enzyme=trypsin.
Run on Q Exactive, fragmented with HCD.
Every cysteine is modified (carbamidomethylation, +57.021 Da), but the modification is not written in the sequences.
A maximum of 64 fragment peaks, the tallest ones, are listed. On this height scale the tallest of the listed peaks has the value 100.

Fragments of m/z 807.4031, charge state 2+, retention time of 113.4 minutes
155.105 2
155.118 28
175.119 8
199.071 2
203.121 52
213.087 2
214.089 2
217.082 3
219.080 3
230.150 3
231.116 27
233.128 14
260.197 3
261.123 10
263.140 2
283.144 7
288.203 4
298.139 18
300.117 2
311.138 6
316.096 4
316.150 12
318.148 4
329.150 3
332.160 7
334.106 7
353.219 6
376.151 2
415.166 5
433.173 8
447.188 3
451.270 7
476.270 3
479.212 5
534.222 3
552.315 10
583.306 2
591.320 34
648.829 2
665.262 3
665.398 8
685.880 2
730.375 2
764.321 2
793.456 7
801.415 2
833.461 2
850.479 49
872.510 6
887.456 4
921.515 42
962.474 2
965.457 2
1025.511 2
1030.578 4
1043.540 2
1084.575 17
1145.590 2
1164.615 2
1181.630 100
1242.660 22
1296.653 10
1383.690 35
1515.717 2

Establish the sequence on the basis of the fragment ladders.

A neutral mass of 1612.792 Da follows from the precursor at m/z 807.4031 with charge 2+.

Starting from water plus a proton (19.018), the y series reads from the C-terminus:
y1 175.119: +156.101 = R
y2 288.203: +113.084 = L/I
y3 451.270: +163.067 = Y
y4 552.315: +101.045 = T
y5 665.398: +113.083 = L/I
y6 793.456: +128.058 = Q
y7 850.479: +57.023 = G
y8 921.515: +71.036 = A
y9 1084.575: +163.060 = Y
y10 1181.630: +97.055 = P
y11 1296.653: +115.023 = D
y12 1383.690: +87.037 = S
What remains between the final y ion and the whole peptide (MH+)? 230.11 = a gap consistent with E + T, or M + V

b series | from N-terminus | start H+ (1.007):
b2 231.116: +230.109 = a gap consistent with E + T, or M + V
b3 318.148: +87.032 = S
b4 433.173: +115.025 = D
b(n) 764.321: +331.148 = a gap, not read here

So far the sequence reads [230.109]SDPYAGQLTYLR, with masses in place of the unread parts. Leu and Ile weigh the same, so both are written L.

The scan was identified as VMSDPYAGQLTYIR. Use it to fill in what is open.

The gap of 230.109 is VM, calculated 230.109.
Whole peptide: calculated 1612.792 Da, measured 1612.792.

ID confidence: near certain, 99%
Labelled peaks:
175.119: y1
203.121: a2
213.087: internal DP
219.080: internal MS
231.116: b2
233.128: internal PY-CO
261.123: internal PY
288.203: y2
300.117: internal SDP
316.096: internal MSD-H2O
318.148: b3
332.160: internal PYA
334.106: internal MSD
376.151: internal DPY
415.166: b4-H2O
433.173: b4
447.188: internal DPYA
451.270: y3
552.315: y4
591.320: y10 2+
648.829: y11 2+
665.398: y5
764.321: b7
793.456: y6
850.479: y7
921.515: y8
1084.575: y9
1164.615: y10-NH3
1181.630: y10
1296.653: y11
1383.690: y12